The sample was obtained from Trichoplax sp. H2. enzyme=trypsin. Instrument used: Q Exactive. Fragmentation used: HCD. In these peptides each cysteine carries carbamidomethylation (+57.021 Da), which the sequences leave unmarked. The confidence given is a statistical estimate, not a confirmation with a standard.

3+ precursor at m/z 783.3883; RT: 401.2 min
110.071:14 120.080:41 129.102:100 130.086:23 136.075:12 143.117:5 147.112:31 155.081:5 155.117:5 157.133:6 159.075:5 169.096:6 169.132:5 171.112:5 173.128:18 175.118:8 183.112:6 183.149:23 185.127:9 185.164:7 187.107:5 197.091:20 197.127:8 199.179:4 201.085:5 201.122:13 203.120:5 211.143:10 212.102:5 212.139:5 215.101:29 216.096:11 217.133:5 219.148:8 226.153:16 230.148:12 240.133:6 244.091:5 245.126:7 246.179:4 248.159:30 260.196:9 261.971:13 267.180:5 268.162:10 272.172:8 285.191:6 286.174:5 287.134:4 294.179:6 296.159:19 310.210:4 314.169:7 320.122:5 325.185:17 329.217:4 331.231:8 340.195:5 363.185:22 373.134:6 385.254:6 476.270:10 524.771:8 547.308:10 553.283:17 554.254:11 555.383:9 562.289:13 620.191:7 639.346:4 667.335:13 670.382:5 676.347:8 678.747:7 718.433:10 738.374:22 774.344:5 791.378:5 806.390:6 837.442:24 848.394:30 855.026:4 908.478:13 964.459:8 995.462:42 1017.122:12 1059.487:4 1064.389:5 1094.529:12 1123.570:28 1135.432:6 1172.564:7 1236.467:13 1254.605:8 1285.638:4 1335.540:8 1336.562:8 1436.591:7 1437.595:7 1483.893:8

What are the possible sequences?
{"STLHDIAVATGGMVFGDEAIDTK": 0.98}

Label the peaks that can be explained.
129.102: y1-H2O, 995.462: y9, 120.080: immonium F, 147.112: y1, 248.159: y2, 848.394: y8, 1123.570: b12, 837.442: b8, 130.086: y1-NH3, 363.185: y3, 738.374: b7, 296.159: int(EAI-H2O), 553.283: b12-H2O++, 110.071: immonium H, 667.335: b6, 908.478: b9, 562.289: b12++, 1094.529: y10, 230.148: y2-H2O, 216.096: int(TGG), 554.254: b5, 476.270: y4, 547.308: y5, 1254.605: b13, 524.771: b11-H2O++, 676.347: y6, 314.169: int(EAI), 373.134: int(GDEA), 791.378: y7, 774.344: y7-NH3, 320.122: int(FGD), 287.134: int(ATGG), 639.346: a6

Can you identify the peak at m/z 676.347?
m/z: 676.347 | Ion: y6 | Description: the last 6 residues (EAIDTK), charge 1+